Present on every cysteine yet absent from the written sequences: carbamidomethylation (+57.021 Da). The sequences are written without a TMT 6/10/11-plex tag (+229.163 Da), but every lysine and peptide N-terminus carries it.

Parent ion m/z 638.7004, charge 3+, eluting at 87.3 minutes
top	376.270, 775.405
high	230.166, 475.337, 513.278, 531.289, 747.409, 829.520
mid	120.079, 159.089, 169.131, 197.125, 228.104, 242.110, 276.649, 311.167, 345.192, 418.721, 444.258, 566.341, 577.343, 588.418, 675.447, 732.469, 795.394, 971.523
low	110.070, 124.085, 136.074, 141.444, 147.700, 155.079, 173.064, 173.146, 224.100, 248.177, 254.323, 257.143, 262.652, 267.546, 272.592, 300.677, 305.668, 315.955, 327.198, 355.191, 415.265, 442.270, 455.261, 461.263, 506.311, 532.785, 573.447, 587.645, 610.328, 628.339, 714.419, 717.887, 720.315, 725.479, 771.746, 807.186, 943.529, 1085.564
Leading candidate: DVSPFPVNPGSIVK (prob. 99%)
Mods: only the fixed ones; Calculated monoisotopic mass: 1913.1028 Da; Precursor mass error: -12.2 ppm; Matched intensity: 71%; Backbone bonds with an ion: 12 of 13; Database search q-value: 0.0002; Source protein: Dedicator of cytokinesis protein 9 (Dock9, Q8BIK4); Location: 1193-1206; Species: Mus musculus; Observed mass: 1913.079 Da; Order taken from the database: P6-V7
Labelled peaks: 120.079 immonium F, 155.079 PG internal, 169.131 PV-CO internal, 197.125 PV internal, 224.100 PGS-H2O internal, 230.166 whole tag, 242.110 PGS internal, 311.167 PVN internal, 345.192 b1, 355.191 PGSI internal, 376.270 y1, 415.265 y6 2+, 444.258 b2, 475.337 y2, 513.278 b3-H2O, 531.289 b3, 588.418 y3, 610.328 b4-H2O, 628.339 b4, 675.447 y4, 732.469 y5, 747.409 a5, 775.405 b5, 829.520 y6, 943.529 a7, 971.523 b7, 1085.564 b8

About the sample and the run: Sample species: Mus musculus. Digestion enzyme: trypsin. Spectra were acquired by HCD fragmentation; the instrument was Orbitrap Exploris 240.